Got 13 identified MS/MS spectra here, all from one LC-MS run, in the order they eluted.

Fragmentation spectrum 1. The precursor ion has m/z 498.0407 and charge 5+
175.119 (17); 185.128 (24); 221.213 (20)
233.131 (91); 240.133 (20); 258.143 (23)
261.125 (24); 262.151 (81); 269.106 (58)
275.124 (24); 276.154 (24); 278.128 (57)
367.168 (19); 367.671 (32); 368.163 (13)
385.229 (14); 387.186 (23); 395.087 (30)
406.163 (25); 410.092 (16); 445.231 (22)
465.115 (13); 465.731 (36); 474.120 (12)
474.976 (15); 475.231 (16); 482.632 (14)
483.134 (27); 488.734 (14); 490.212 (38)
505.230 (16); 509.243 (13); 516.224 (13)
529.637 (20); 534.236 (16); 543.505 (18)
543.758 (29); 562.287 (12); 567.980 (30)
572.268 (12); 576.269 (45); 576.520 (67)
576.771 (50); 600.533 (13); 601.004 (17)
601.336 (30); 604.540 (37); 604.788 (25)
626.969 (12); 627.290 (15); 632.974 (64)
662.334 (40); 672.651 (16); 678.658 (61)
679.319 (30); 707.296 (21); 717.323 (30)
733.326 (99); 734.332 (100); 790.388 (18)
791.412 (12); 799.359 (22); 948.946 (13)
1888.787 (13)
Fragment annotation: 185.128 (b2) | 258.143 (y2-H2O) | 276.154 (y2) | 387.186 (y3-H2O) | 406.163 (MHH internal) | 445.231 (y7++) | 516.224 (y4-H2O) | 534.236 (y4) | 562.287 (y15+++) | 572.268 (b5-H2O) | 632.974 (y17+++) | 662.334 (y5) | 678.658 (y18+++) | 790.388 (y6) | 799.359 (b15++) | 948.946 (y17++)
Sequences that fit:
1. ALMHHPDRHSGASAEVQKEEEK	strong, 90%
Theoretical neutral mass: 2485.1768 Da; Precursor mass error: -3.9 ppm; Intensity explained: 22%; From protein: DnaJ homolog subfamily C member 7 (DNAJC7, Q99615); Observed mass: 2485.167 Da

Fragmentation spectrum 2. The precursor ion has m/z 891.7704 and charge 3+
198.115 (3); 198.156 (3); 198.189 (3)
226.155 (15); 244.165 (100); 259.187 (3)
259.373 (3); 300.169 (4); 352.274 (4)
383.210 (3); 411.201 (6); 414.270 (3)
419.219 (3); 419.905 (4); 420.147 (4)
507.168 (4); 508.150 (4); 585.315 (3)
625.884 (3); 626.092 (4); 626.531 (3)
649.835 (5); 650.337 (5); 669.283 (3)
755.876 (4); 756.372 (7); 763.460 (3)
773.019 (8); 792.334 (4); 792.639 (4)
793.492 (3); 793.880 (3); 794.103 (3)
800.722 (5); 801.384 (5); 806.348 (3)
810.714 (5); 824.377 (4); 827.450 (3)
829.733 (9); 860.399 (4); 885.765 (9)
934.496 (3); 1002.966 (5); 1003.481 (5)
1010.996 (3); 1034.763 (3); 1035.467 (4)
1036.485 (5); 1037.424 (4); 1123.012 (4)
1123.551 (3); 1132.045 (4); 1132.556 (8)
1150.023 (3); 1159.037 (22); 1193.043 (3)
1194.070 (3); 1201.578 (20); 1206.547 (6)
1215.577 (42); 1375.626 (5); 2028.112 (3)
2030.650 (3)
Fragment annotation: 226.155 (y2-H2O) | 244.165 (y2) | 411.201 (b4) | 414.270 (y4) | 585.315 (y11++) | 649.835 (y12++) | 650.337 (y12++ isotope) | 669.283 (b7) | 755.876 (y14++) | 800.722 (y22+++) | 806.348 (b8) | 829.733 (y23+++) | 885.765 (p-H2O+++) | 934.496 (y17++) | 1002.966 (b18++) | 1035.467 (b10) | 1123.551 (y21-NH3++) | 1132.045 (y21++) | 1132.556 (y21++ isotope) | 1150.023 (b22-H2O++) | 1159.037 (b22++) | 1206.547 (b23-H2O++) | 1215.577 (b23++) | 1375.626 (b13)
Sequences that fit:
1. SVSHGSNHTQKPDEQRSEPSAGIPK	strong, 90%
Theoretical neutral mass: 2672.2903 Da; Precursor mass error: -0.3 ppm; Intensity explained: 62%; From protein: Protein PRRC2C (PRRC2C, Q9Y520); Observed mass: 2672.289 Da

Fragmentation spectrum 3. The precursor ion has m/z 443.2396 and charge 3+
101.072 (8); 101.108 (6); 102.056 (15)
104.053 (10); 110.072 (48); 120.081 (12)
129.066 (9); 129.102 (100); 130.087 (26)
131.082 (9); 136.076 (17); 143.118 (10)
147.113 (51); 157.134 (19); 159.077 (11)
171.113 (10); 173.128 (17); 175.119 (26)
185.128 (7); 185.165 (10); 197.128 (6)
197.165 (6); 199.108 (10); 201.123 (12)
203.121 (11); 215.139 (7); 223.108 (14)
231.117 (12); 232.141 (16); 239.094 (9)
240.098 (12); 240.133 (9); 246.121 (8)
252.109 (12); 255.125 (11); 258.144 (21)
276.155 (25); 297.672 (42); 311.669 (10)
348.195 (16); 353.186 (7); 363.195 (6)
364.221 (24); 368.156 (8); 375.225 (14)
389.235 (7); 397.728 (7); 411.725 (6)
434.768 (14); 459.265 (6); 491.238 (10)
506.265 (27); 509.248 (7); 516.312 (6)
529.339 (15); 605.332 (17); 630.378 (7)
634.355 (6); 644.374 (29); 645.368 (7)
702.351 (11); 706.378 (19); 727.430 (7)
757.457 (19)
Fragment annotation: 101.108 (immonium K) | 102.056 (immonium E) | 104.053 (immonium M) | 110.072 (immonium H) | 129.102 (y1-H2O) | 130.087 (y1-NH3) | 147.113 (y1) | 246.121 (b4-H2O++) | 252.109 (b2) | 255.125 (b4++) | 258.144 (y2-H2O) | 276.155 (y2) | 311.669 (b5++) | 353.186 (b6-H2O++) | 375.225 (y3) | 411.725 (b7++) | 491.238 (b4-H2O) | 506.265 (y4) | 509.248 (b4) | 605.332 (y5) | 706.378 (y6)
Sequences that fit:
1. HNKEITVMVEK	very strong, 99%
Theoretical neutral mass: 1326.6966 Da; Precursor mass error: +0.3 ppm; Intensity explained: 46%; From protein: Golgin subfamily A member 4 (GOLGA4, Q13439); Observed mass: 1326.697 Da

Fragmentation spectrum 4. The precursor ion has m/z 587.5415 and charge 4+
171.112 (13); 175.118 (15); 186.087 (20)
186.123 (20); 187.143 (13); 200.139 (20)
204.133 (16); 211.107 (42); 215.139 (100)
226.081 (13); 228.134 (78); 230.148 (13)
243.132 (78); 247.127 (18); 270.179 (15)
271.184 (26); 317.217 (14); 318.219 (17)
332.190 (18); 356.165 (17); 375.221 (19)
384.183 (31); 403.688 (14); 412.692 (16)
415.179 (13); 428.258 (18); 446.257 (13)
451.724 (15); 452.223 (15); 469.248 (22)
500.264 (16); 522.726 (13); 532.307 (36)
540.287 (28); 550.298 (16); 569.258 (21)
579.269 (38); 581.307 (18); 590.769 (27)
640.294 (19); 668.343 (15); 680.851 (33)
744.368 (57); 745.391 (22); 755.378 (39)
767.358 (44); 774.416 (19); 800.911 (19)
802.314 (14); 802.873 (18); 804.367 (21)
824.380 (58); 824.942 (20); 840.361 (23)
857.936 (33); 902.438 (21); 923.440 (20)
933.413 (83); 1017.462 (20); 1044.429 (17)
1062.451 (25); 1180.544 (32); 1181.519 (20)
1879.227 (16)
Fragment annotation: 200.139 (a2) | 211.107 (b2-NH3) | 228.134 (b2) | 332.190 (y3) | 451.724 (y8++) | 452.223 (y4-NH3) | 469.248 (y4) | 540.287 (y5) | 590.769 (y10++) | 640.294 (y11++) | 668.343 (y6) | 755.378 (y7) | 802.873 (y15++) | 902.438 (y8) | 1017.462 (y9) | 1180.544 (y10)
Sequences that fit:
1. VQNATTKGPNGVYDFSQAHNAK	very strong, 99%
Theoretical neutral mass: 2346.1353 Da; Precursor mass error: +0.7 ppm; Intensity explained: 26%; From protein: Melanoma-associated antigen D1 (MAGED1, Q9Y5V3); Observed mass: 2346.137 Da
Probable second peptide in the scan: PSETPQAEVGPTGCPHR, 3+, precursor 588.28. Ions: 175.118 (y1) | 415.179 (b4) | 569.258 (y5) | 767.358 (y7) | 824.380 (y8) | 840.361 (b8) | 923.440 (y9)

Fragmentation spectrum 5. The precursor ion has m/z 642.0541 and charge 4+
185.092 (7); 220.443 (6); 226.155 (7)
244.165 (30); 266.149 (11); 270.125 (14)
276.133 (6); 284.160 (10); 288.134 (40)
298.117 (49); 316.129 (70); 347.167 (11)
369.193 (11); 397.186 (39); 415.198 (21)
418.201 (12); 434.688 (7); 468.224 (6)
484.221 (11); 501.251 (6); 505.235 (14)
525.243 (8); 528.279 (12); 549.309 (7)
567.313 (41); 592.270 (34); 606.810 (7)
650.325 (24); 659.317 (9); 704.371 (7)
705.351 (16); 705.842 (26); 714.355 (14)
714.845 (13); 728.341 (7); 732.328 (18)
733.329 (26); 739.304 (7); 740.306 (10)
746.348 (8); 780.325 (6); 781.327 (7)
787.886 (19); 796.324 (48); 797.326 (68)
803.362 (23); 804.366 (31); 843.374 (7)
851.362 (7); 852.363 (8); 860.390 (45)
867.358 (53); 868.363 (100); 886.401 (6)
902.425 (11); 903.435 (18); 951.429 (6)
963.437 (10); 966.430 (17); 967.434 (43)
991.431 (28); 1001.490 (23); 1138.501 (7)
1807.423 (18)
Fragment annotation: 226.155 (y2-H2O) | 244.165 (y2) | 284.160 (y5++) | 528.279 (b4) | 567.313 (y5) | 606.810 (y11++) | 650.325 (y12++) | 659.317 (b5) | 704.371 (y6) | 705.351 (y13-H2O++) | 705.842 (y13-NH3++) | 714.355 (y13++) | 728.341 (b6-H2O) | 746.348 (b6) | 787.886 (y14++) | 860.390 (b7) | 963.437 (a8) | 991.431 (b8) | 1138.501 (b9)
Sequences that fit:
1. RLEEMSNMFQSSGVQHHPPEPK	very strong, 99%
Theoretical neutral mass: 2564.1900 Da; Precursor mass error: -1.1 ppm; Intensity explained: 25%; From protein: StAR-related lipid transfer protein 7, mitochondrial (STARD7, Q9NQZ5); Observed mass: 2564.187 Da

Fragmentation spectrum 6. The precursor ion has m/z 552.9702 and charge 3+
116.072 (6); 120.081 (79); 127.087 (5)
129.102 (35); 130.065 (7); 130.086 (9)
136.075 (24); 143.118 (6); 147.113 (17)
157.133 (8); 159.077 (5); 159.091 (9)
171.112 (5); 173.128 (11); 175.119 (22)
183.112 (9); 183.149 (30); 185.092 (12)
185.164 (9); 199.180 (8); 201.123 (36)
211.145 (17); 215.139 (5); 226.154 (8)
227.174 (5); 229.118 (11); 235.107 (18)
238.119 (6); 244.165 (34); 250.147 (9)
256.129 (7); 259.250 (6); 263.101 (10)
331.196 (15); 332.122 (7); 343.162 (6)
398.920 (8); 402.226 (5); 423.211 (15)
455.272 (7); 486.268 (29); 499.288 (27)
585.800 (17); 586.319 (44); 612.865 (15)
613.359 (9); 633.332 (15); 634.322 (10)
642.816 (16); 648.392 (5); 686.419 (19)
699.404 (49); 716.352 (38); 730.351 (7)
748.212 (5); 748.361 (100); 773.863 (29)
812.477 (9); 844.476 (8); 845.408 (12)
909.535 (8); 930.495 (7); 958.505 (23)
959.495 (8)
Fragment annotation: 120.081 (immonium F) | 129.102 (y1-H2O) | 130.086 (y1-NH3) | 147.113 (y1) | 159.077 (AS internal) | 173.128 (LS-CO internal) | 183.112 (LS-H2O internal) | 183.149 (PL-CO internal) | 185.092 (SP internal) | 199.180 (LL-CO internal) | 201.123 (LS internal) | 211.145 (PL internal) | 215.139 (TL internal) | 226.154 (y2-H2O) | 227.174 (LL internal) | 229.118 (LD internal) | 235.107 (DF-CO internal) | 238.119 (SPA-H2O internal) | 244.165 (y2) | 250.147 (y5++) | 256.129 (SPA internal) | 263.101 (DF internal) | 331.196 (y3) | 343.162 (SPAS internal) | 423.211 (b7++) | 455.272 (y9++) | 486.268 (b4) | 499.288 (y5) | 586.319 (y6) | 633.332 (b5) | 699.404 (y7) | 730.351 (b6-H2O) | 748.361 (b6) | 812.477 (y8) | 845.408 (b7) | 909.535 (y9) | 958.505 (b8)
Sequences that fit:
1. RTLDFDPLLSPASPK	very strong, 99%
Theoretical neutral mass: 1655.8883 Da; Precursor mass error: +0.3 ppm; Intensity explained: 70%; From protein: Akirin-2 (AKIRIN2, Q53H80); Observed mass: 1655.889 Da

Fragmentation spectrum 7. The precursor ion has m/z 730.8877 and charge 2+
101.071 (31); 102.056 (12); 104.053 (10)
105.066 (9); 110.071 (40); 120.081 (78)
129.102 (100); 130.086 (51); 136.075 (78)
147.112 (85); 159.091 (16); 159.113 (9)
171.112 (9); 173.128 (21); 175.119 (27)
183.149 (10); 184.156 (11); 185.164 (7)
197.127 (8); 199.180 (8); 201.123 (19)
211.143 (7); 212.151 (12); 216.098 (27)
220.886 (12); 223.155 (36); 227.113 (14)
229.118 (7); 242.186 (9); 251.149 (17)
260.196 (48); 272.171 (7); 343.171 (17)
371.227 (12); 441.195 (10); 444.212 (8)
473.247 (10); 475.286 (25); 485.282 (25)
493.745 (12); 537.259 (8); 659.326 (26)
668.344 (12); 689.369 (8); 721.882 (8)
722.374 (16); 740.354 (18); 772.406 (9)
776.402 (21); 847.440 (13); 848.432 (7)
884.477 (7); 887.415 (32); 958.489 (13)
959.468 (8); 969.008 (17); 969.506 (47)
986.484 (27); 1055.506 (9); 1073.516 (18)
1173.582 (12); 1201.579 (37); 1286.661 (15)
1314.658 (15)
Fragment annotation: 101.071 (immonium Q) | 120.081 (immonium F) | 129.102 (y1-H2O) | 130.086 (y1-NH3) | 136.075 (immonium Y) | 147.112 (y1) | 159.091 (immonium W) | 216.098 (SQ internal) | 227.113 (b2-NH3) | 242.186 (y2-H2O) | 260.196 (y2) | 371.227 (y3-NH3) | 444.212 (b6++) | 475.286 (y4) | 493.745 (b7++) | 537.259 (b8++) | 721.882 (p-H2O++) | 722.374 (p-NH3++) | 740.354 (b5) | 884.477 (y7) | 887.415 (b6) | 958.489 (a7) | 986.484 (b7) | 1055.506 (b8-H2O) | 1073.516 (b8) | 1173.582 (a9) | 1201.579 (b9) | 1286.661 (a10) | 1314.658 (b10)
Sequences that fit:
1. SRFWYFVSQLK	very strong, 99%
Theoretical neutral mass: 1459.7612 Da; Precursor mass error: -0.3 ppm; Intensity explained: 61%; From protein: Large ribosomal subunit protein eL20 (RPL18A, Q02543); Observed mass: 1459.761 Da

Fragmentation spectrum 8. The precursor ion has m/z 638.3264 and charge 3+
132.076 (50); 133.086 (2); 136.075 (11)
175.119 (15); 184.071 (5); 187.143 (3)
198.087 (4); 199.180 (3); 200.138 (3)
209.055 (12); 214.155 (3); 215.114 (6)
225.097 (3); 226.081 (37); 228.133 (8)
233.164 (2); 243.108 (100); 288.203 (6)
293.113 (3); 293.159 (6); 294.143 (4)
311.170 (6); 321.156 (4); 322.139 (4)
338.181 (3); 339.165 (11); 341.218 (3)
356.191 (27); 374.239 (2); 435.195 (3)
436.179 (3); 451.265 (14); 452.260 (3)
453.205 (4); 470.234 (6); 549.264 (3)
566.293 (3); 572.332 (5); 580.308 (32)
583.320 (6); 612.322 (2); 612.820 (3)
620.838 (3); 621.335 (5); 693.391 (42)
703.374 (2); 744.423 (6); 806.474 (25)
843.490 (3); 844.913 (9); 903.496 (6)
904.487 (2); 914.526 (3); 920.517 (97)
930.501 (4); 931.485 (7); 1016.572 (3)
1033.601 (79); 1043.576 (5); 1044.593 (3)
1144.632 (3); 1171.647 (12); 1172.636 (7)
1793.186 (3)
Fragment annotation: 136.075 (immonium Y) | 374.239 (y3) | 744.423 (y6) | 843.490 (y7) | 914.526 (y8) | 1043.576 (y9)
Sequences that fit:
1. TTGNVYAYEAVEQLNIK	strong, 90%
Theoretical neutral mass: 1911.9578 Da; Precursor mass error: -0.2 ppm; Intensity explained: 4%; From protein: RING-type E3 ubiquitin-protein ligase PPIL2 (PPIL2, Q13356); Observed mass: 1911.957 Da

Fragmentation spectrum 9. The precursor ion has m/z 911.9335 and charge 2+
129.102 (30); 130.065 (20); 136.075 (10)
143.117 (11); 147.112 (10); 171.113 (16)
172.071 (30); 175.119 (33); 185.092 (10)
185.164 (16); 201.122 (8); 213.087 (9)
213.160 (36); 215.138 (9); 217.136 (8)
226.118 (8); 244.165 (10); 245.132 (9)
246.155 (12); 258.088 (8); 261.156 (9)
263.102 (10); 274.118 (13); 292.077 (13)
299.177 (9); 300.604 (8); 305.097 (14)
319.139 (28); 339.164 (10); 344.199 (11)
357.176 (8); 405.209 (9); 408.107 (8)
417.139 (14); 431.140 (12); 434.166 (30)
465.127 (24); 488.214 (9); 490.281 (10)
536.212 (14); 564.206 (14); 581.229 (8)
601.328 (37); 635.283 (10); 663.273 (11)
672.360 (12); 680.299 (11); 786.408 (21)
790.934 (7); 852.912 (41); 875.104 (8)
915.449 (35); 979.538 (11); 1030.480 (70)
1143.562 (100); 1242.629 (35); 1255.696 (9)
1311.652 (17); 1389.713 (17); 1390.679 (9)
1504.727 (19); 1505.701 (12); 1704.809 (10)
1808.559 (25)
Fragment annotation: 172.071 (b2) | 175.119 (y1) | 185.164 (VI-CO internal) | 201.122 (VT internal) | 213.160 (VI internal) | 263.102 (FD internal) | 319.139 (b3) | 405.209 (y3) | 417.139 (b4-NH3) | 434.166 (b4) | 564.206 (b5-NH3) | 581.229 (b5) | 601.328 (y5) | 663.273 (b6-NH3) | 672.360 (y6) | 680.299 (b6) | 786.408 (y7) | 915.449 (y8) | 1030.480 (y9) | 1143.562 (y10) | 1242.629 (y11) | 1504.727 (y13)
Sequences that fit:
1. NGFDFVIDENAPVTER	very strong, 99%
Theoretical neutral mass: 1821.8533 Da; Precursor mass error: -0.5 ppm; Intensity explained: 53%; From protein: Mismatch repair endonuclease PMS2 (PMS2, P54278); Observed mass: 1821.852 Da

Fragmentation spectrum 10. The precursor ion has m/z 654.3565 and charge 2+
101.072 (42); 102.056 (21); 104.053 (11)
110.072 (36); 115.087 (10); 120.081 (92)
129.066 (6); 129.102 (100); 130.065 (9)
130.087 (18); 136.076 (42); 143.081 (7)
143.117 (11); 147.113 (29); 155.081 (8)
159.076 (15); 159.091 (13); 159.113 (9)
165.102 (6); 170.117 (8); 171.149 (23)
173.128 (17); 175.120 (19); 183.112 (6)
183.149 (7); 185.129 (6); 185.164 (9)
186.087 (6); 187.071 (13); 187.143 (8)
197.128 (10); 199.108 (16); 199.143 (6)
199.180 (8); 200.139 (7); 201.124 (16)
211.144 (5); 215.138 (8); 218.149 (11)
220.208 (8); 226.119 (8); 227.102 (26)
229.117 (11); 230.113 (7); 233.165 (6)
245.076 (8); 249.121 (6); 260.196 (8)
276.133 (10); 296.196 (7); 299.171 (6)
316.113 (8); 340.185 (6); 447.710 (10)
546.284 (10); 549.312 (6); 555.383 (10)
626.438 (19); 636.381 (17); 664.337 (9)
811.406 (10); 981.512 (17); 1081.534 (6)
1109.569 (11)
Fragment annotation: 101.072 (immonium Q) | 120.081 (immonium F) | 171.149 (a2) | 175.120 (y1) | 199.143 (b2) | 299.171 (QGL internal) | 546.284 (y9-H2O++) | 549.312 (y4) | 664.337 (y5) | 811.406 (y6) | 981.512 (y8) | 1109.569 (y9)
Sequences that fit:
1. VVQGLFDNFLR	very strong, 99%
Theoretical neutral mass: 1306.7034 Da; Precursor mass error: -3.8 ppm; Intensity explained: 27%; From protein: Chromosome transmission fidelity protein 18 homolog (CHTF18, Q8WVB6); Observed mass: 1306.698 Da

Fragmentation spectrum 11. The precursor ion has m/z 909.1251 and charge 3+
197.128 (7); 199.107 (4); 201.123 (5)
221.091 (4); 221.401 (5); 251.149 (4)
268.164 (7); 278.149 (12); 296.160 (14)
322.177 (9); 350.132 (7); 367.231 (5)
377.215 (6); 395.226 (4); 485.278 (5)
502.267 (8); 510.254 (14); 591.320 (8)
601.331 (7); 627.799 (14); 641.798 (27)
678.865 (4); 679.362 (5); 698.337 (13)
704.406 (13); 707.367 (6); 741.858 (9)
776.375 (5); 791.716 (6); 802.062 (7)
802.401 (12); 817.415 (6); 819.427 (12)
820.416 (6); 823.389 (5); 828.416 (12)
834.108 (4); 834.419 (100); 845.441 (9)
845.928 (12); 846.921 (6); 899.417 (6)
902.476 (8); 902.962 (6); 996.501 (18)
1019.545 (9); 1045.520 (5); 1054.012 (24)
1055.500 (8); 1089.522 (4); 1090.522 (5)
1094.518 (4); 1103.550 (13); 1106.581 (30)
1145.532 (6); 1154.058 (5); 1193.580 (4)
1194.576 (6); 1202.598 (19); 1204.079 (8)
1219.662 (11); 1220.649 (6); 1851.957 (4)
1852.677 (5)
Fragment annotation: 197.128 (a2) | 199.107 (PT internal) | 201.123 (TV internal) | 221.091 (GY internal) | 251.149 (HI internal) | 296.160 (y5++) | 322.177 (b3) | 395.226 (PPTV internal) | 502.267 (b5-H2O) | 510.254 (PPTVD internal) | 591.320 (y5) | 601.331 (b6-H2O) | 678.865 (y12++) | 679.362 (y12++ isotope) | 704.406 (y6) | 707.367 (y13++) | 802.401 (y7-NH3) | 817.415 (y15++) | 819.427 (y7) | 834.419 (y24+++) | 845.928 (y16++) | 902.476 (y17++) | 996.501 (y19++) | 1019.545 (y9) | 1054.012 (y20++) | 1103.550 (y21++) | 1106.581 (y10) | 1154.058 (y22++) | 1193.580 (y23-H2O++) | 1202.598 (y23++) | 1219.662 (y11)
Sequences that fit:
1. [Gln->pyro-Glu]-QIPPTVDGMLGGYGHISSIDINSSRK	very strong, 99%
Theoretical neutral mass: 2724.3541 Da; Precursor mass error: -0.2 ppm; Intensity explained: 62%; From protein: N-terminal Xaa-Pro-Lys N-methyltransferase 1 (NTMT1, Q9BV86); Observed mass: 2724.353 Da

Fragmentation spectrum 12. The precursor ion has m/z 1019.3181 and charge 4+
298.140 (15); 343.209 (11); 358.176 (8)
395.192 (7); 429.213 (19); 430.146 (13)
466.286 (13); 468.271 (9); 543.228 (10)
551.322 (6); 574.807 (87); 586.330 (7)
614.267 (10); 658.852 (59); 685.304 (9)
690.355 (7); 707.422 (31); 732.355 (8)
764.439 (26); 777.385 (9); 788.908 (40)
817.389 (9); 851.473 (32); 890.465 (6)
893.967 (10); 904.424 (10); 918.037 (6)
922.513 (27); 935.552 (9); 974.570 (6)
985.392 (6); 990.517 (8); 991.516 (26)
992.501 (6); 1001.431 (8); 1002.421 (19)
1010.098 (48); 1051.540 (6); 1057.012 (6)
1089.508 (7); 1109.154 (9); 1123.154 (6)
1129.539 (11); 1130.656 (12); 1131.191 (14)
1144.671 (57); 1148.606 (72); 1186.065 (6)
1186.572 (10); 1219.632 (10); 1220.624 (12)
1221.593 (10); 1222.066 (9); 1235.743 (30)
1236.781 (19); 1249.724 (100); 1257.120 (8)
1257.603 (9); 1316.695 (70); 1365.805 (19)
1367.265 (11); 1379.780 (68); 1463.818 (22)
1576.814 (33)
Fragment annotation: 298.140 (APE internal) | 343.209 (y3) | 358.176 (PYP internal) | 395.192 (PAPE internal) | 429.213 (PYPA internal) | 468.271 (b9++) | 574.807 (y12++) | 658.852 (y14++) | 707.422 (y7) | 764.439 (y8) | 788.908 (y16++) | 851.473 (y9) | 893.967 (y18++) | 918.037 (b17++) | 922.513 (y10) | 935.552 (b9) | 974.570 (b18++) | 1010.098 (b19++) | 1051.540 (y11) | 1109.154 (b21++) | 1144.671 (b22++) | 1148.606 (y12) | 1219.632 (y13) | 1249.724 (b24++) | 1316.695 (y14) | 1379.780 (b26++) | 1463.818 (b28++) | 1576.814 (y16)
Sequences that fit:
1. GQRLPQALAPLPPRLPELAPTAPLPYPAPEASGPPAVAPR	strong, 90%
Theoretical neutral mass: 4073.2578 Da; Precursor mass error: -3.6 ppm; Intensity explained: 70%; From protein: Vacuolar protein sorting-associated protein 37B (VPS37B, Q9H9H4); Observed mass: 4073.243 Da

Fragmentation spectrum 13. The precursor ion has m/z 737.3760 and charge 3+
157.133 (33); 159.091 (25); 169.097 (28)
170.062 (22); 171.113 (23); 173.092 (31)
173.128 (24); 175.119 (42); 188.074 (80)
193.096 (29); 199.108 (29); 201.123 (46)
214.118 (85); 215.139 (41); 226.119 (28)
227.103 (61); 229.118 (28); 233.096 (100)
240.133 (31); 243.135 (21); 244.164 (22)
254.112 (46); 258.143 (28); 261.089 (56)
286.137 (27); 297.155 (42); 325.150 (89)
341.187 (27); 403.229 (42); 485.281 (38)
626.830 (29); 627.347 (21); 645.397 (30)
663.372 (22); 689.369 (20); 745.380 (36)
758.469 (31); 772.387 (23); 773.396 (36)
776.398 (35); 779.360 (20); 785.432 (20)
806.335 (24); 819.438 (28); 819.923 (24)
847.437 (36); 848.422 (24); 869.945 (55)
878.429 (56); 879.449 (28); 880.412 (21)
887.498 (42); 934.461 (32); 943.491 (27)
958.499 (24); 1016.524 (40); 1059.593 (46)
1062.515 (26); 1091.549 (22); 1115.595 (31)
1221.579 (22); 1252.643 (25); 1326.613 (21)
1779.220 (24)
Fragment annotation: 175.119 (y1) | 214.118 (AAA internal) | 226.119 (a3) | 240.133 (ASV-H2O internal) | 254.112 (b3) | 258.143 (ASV internal) | 297.155 (a4) | 325.150 (b4) | 626.830 (y11++) | 819.438 (y15++) | 869.945 (y16++) | 887.498 (y8) | 943.491 (y17++) | 1016.524 (y9) | 1115.595 (y10) | 1252.643 (y11)
Sequences that fit:
1. [Gln->pyro-Glu]-QAAAFTASVQHVEAELSAQIR	strong, 90%
Theoretical neutral mass: 2209.1127 Da; Precursor mass error: -3.0 ppm; Intensity explained: 30%; From protein: Mediator of RNA polymerase II transcription subunit 11 (MED11, Q9P086); Observed mass: 2209.106 Da

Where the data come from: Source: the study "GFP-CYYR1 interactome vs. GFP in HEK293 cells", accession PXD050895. The sample is from Homo sapiens. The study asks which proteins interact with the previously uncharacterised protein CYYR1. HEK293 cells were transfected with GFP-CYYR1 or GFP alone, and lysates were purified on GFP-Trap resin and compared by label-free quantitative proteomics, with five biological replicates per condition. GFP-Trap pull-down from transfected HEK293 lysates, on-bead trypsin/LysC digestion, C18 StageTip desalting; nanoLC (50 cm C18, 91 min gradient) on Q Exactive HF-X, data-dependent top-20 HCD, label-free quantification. Conditions of this sample: strain: HEK293; material: cell lysate; extract: GFP-Trap affinity pull-down. The digestion used trypsin. Recorded with HCD fragmentation (instrument: Q Exactive HF-X).